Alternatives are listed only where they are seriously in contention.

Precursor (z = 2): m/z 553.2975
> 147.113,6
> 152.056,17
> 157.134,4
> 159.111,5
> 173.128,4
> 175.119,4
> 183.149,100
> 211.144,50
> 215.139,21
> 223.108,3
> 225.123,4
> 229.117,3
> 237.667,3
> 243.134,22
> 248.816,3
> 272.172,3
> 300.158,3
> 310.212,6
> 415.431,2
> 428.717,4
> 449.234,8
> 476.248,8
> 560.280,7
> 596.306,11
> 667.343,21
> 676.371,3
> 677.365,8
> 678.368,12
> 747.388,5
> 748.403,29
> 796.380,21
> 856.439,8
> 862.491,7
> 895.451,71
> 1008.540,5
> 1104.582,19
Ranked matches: {"PIVEAFSQSK": "confident"}
Chemical formula: C50H80N12O16 | Calculated monoisotopic mass: 1104.5815 Da | Error: -1.0 ppm | Matched intensity: 60% | Protein match: Enoyl reductase (ER) domain-containing protein (CELE_ZK829.7, Q23624) | Residues: 154-163 | Organism: Caenorhabditis elegans | Order taken from the database: S7-S9
Identified fragments: 147.113 [y_1] | 183.149 [a_2] | 211.144 [b_2] | 229.117 [VE internal] | 300.158 [VEA internal] | 310.212 [b_3] | 449.234 [y_4] | 596.306 [y_5] | 667.343 [y_6] | 796.380 [y_7] | 895.451 [y_8] | 1008.540 [y_9]

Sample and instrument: Sample source (organism): Caenorhabditis elegans. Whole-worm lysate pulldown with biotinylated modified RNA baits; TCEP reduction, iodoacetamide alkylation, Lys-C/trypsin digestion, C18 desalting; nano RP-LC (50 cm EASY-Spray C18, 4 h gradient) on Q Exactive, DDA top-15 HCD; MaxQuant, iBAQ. Sample details: material: whole worm lysate, RNA bait pulldown; time: gravid adult; medium: NGM plates with E. coli HB101. Proteolysis: trypsin. Spectra from Q Exactive. Note that fragments of known charge are reported as if singly charged.